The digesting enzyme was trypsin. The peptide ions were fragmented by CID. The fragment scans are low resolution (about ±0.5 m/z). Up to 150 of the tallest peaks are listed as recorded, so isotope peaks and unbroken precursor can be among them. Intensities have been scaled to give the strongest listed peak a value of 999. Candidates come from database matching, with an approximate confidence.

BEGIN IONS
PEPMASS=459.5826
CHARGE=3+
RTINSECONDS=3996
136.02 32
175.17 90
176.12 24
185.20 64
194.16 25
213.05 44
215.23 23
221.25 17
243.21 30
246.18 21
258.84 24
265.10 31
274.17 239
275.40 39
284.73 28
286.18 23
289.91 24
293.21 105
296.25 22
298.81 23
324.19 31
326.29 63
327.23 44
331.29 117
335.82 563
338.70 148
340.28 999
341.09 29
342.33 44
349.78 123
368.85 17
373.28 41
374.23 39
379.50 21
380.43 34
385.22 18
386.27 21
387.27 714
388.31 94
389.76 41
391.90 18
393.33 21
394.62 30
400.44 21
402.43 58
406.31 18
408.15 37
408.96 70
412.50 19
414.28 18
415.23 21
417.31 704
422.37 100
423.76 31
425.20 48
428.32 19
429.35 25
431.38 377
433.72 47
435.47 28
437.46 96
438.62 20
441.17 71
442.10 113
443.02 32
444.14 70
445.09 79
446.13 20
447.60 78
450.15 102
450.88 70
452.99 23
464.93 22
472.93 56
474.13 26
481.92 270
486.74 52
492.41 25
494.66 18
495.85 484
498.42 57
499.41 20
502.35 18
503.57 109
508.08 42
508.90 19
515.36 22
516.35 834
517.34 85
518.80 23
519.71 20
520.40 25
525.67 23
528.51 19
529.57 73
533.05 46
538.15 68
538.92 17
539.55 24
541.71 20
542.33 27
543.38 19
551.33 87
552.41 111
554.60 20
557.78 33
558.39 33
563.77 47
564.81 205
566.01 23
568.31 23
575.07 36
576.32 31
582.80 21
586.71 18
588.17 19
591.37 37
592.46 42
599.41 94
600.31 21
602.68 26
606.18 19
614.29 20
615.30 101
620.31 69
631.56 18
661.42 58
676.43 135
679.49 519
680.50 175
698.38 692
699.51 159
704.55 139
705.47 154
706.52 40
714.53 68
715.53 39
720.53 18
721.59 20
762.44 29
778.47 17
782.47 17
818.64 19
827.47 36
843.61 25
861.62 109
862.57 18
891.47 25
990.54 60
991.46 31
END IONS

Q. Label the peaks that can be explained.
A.
175.17	y1
274.17	y2
387.27	y3
516.35	y4
679.49	y5
340.28	y5(2+)
778.47	y6
615.30	y11(2+)
542.33	b5
599.41	b6
698.38	b7
349.78	b7(2+)
431.38	b8(2+)
990.54	b9
495.85	b9(2+)
552.41	b10(2+)
661.42	y5-H2O
324.19	b3-H2O
422.37	b8-H2O(2+)
136.02	immonium Y
388.31	y3 M+1
517.34	y4 M+1
600.31	b6 M+1
680.50	y5 M+1
699.51	b7 M+1
991.46	b9 M+1

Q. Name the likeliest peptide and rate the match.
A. FGHSLGVYEIVR
Match confidence: secure, 99%

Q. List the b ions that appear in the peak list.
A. b5, b6, b7, b8, b9 and b10.

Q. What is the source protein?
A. Uncharacterized protein (NWMN_0575, A0A0H3K6J3), residues 64 to 75.

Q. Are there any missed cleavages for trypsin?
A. No.